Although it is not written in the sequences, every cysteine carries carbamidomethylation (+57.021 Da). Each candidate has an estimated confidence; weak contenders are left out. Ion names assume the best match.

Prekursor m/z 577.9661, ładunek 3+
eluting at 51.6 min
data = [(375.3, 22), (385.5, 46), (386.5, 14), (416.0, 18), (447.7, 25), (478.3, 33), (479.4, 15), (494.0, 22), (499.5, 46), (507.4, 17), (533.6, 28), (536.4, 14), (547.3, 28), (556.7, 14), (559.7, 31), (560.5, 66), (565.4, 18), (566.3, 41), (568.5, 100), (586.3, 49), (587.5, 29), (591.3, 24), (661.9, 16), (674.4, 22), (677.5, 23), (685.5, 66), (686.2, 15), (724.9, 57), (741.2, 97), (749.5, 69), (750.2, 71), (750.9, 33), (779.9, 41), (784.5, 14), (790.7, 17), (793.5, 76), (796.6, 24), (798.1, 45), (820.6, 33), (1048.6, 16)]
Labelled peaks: 749.5 (y6) | 685.5 (y12^2) | 586.3 (y5) | 385.5 (y3) | 499.5 (y4) | 820.6 (y7) | 547.3 (b5) | 375.3 (y6^2) | 674.4 (b12^2) | 1048.6 (y9) | 386.5 (y3 13C)
Shortlist:
1. FSQAIHLDAYSNPLR, probability 99%
Theoretical neutral mass: 1730.8740 Da | Precursor error: +1.4 ppm | Matched intensity: 29% | Observed mass: 1730.876 Da | Cleavage: one end was not made by the enzyme | Residues whose order the peaks leave open: F1-Q3, A4-I5, L7-D8, P13-R15

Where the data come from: The material is from Oncorhynchus mykiss. Eggs bead-pulverized in 1% SDS; 100 µg protein run briefly into SDS-PAGE, lanes cut, reduced, alkylated, trypsin in-gel digested; nanoLC C18 60 min gradient, Orbitrap top-4 data-dependent acquisition. The enzyme used for digestion was trypsin. Fragment spectra were generated by CID and measured on LTQ Orbitrap Elite. MS2 resolution: low (0.5 m/z tolerance).